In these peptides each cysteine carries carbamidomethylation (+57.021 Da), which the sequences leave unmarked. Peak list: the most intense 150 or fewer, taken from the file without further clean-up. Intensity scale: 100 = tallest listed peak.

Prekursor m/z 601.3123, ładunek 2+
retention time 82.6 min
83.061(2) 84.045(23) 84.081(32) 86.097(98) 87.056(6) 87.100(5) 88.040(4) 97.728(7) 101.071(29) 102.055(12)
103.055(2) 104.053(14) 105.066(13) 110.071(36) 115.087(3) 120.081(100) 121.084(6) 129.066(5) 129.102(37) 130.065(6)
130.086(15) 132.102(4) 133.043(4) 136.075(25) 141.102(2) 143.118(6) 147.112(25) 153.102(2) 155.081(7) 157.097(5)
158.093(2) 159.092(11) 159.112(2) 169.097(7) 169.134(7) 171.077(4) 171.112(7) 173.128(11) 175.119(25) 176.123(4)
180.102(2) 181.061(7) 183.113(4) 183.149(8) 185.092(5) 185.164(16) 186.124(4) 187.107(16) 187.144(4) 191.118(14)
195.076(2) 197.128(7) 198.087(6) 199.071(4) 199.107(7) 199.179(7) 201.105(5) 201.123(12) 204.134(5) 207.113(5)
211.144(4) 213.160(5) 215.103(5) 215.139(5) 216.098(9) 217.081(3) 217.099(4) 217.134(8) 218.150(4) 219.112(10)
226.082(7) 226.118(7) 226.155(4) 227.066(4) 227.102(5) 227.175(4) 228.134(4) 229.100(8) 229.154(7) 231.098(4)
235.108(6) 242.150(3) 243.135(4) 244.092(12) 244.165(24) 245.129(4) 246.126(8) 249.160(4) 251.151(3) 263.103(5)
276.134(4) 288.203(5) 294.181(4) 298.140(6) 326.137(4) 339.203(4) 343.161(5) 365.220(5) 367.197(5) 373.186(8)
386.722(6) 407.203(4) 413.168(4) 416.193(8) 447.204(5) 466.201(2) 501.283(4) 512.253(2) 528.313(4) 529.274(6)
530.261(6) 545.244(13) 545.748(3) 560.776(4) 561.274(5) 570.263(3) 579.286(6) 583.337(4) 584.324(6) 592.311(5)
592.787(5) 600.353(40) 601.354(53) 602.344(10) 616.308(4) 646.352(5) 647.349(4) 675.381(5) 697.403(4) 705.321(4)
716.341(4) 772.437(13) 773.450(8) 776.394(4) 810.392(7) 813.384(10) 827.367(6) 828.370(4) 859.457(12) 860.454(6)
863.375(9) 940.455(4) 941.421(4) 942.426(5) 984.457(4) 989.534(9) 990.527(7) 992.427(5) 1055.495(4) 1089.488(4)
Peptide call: QDVSPFGNIPK - confident, 99%
Mods: none
Bond coverage: 7 of 10
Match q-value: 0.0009
From protein: Glypican-5 (Gpc5, Q8CAL5)
Measured neutral mass: 1200.610 Da
Annotated peaks:
147.11 → y1
244.17 → y2
528.31 → y5
675.38 → y6
772.44 → y7
386.72 → y7^2
244.09 → b2
343.16 → b3
129.10 → y1-18
130.09 → y1-17
226.16 → y2-18
226.08 → b2-18
227.07 → b2-17
326.14 → b3-17
413.17 → b4-17
827.37 → b8-18
940.46 → b9-18
101.07 → a1
216.10 → a2
592.31 → p-18^2
416.19 → int PFGN
529.27 → int PFGNI
84.05 → Imm-Q-17
84.08 → Imm-K-17
86.10 → Imm-L/I
87.06 → Imm-N
88.04 → Imm-D
120.08 → Imm-F
87.10 → Imm-L/I iso1
121.08 → Imm-F iso1
828.37 → b8-18 iso1

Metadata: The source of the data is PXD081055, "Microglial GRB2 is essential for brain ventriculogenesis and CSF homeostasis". Organism: Mus musculus. Whole brain lysed in RIPA, reduced, alkylated, chloroform/methanol precipitated, LysC/trypsin digested, C18 desalted; nanoLC (nanoACQUITY C18, 180 min gradient) on Q Exactive Plus, data-dependent top-20 HCD, label-free quantification. Recorded for this sample: material: whole brain; genotype: microglia-specific Grb2 knockout (Cx3cr1-Cre Grb2 fl/fl); health: hydrocephalus. Peptides were generated by digestion with trypsin. How were the spectra acquired? On Q Exactive Plus, using HCD.